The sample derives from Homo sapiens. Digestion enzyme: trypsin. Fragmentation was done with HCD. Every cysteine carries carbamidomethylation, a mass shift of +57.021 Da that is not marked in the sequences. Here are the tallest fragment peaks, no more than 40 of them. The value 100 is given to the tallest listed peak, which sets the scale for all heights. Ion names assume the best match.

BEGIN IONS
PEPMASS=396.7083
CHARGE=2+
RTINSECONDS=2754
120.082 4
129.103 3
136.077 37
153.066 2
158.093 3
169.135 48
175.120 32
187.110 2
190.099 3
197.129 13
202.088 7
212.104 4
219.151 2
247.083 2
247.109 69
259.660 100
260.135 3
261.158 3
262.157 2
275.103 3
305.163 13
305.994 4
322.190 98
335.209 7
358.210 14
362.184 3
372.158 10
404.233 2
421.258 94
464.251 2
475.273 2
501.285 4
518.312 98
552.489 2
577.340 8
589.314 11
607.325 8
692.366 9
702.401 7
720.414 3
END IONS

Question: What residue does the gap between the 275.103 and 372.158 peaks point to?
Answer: A residue mass of 97.053, that of proline (P), matches the observed gap of 97.055.

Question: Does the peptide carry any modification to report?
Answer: Yes, the peptide is modified: cyclisation to pyroglutamate on the N-terminus.

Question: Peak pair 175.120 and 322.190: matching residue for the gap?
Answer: Difference 147.070, in line with phenylalanine (F) (residue mass 147.068).

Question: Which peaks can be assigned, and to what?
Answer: y1 at 175.12; y2 at 322.19; y3 at 421.26; y4 at 518.31; y4 2+ at 259.66; b2 at 275.10; b3 at 372.16; y1-NH3 at 158.09; y2-NH3 at 305.16; y3-NH3 at 404.23; y4-NH3 at 501.29; a2 at 247.11; internal-PV-CO at 169.14; internal-PV at 197.13; imm F at 120.08; imm Y at 136.08

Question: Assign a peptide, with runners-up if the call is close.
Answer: (pyro)-QYPVFR
Confidence in the match: 0.95

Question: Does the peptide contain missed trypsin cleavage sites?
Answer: No.